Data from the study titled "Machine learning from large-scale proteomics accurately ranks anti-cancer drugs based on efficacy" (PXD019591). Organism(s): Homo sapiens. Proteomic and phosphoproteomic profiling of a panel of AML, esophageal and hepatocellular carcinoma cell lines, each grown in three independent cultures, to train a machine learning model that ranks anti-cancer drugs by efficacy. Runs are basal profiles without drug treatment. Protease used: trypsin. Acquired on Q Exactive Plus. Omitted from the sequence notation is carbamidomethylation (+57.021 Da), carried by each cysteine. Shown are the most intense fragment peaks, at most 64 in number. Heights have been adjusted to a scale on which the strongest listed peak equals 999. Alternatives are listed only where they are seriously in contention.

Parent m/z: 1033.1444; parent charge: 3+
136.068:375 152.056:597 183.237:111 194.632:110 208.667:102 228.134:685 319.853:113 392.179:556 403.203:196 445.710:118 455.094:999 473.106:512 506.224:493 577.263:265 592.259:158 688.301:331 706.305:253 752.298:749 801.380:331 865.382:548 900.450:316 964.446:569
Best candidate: (+43.01)-ALYDAELSQMQTHISDTSVVLSM(+15.99)DNNR
Estimated probability: 0.40
Could also be: another sequence or form (0.60)
Precursor neutral mass: 3096.411 Da
Assignments: {"y(6)": 752.298, "b(2)": 228.134, "y(8)": 964.446, "internal-LYD": 392.179, "y(7)": 865.382, "b(4)": 506.224, "y(6)-CH4SO": 688.301, "b(7)-H2O": 801.380, "y(8)-CH4SO": 900.450, "b(5)": 577.263, "b(6)": 706.305, "y(3)": 403.203}